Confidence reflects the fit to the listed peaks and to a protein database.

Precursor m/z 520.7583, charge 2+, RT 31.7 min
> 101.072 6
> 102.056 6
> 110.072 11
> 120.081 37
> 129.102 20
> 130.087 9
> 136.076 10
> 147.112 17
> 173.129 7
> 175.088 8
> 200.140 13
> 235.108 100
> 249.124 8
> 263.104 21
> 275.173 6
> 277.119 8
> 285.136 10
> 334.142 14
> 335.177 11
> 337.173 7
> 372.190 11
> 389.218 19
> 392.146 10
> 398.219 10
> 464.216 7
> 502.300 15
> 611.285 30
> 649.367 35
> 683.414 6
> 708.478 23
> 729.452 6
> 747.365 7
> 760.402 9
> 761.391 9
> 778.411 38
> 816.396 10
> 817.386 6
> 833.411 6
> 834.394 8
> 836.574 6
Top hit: DFEFLNQK, 99%
PTMs: none | Calculated mass: 1039.4975 Da | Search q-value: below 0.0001 | From protein: Type 9 secretion system plug protein N-terminal domain-containing protein (Celly_0633, F0RB66) | Position in protein: 165-172 | Taxon: Cellulophaga lytica | Residues whose order the peaks leave open: D1-F2
Fragment ions:
m/z 147.112: y1 +K
m/z 275.173: y2 +Q
m/z 389.218: y3 +N
m/z 502.300: y4 +L
m/z 649.367: y5 +F
m/z 778.411: y6 +E
m/z 263.104: b2 +DF
m/z 392.146: b3 +E
m/z 129.102: y1-H2O
m/z 130.087: y1-NH3
m/z 372.190: y3-NH3
m/z 760.402: y6-H2O
m/z 761.391: y6-NH3
m/z 235.108: a2
m/z 249.124: int. FE-CO
m/z 277.119: int. FE
m/z 101.072: immonium Q
m/z 102.056: immonium E
m/z 120.081: immonium F
Likely also present: IFHYGQSIFEGMK (3+, m/z 519.59): y3 335.177, b3 398.219, y4 464.216, y5 611.285

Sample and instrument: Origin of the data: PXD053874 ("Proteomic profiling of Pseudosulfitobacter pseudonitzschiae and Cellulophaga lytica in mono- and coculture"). The study's record names Cellulophaga lytica and Pseudosulfitobacter pseudonitzschiae. enzyme=trypsin. Instrument: Orbitrap Exploris 480 (fragmentation by HCD).